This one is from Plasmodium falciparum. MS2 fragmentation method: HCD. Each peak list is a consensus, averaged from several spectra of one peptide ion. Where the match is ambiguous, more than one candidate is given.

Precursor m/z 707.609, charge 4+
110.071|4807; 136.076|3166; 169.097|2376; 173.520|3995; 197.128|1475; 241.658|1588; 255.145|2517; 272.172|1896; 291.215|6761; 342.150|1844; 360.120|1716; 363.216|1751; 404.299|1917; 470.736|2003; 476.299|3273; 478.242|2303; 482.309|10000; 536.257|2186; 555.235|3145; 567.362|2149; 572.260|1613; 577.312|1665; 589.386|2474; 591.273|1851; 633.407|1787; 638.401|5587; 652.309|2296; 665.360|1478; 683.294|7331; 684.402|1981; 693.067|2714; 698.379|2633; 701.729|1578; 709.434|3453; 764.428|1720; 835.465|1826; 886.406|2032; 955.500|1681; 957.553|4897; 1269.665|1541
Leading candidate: [iTRAQ4plex]-C[Carbamidomethyl]SYQPTMEGVHTVHVTFAGVPIPR (strong, 90%)
Monoisotopic mass: 2826.4067 Da
Matched intensity: 49%
Cleavages seen: 8 of 23
Order not shown by the fragments: C1-Y3, P5-H14, T16-F17, G19-V20, P21-I22, P23-R24
Marked peaks: 110.071 is immonium H, 136.076 is immonium Y, 197.128 is int VP, 241.658 is y4²⁺, 255.145 is y2-NH3, 272.172 is y2, 482.309 is y4, 555.235 is b3, 591.273 is b14³⁺, 638.401 is y6, 683.294 is b4, 709.434 is y7, 835.465 is y16-NH3²⁺, 886.406 is b14²⁺, 957.553 is y9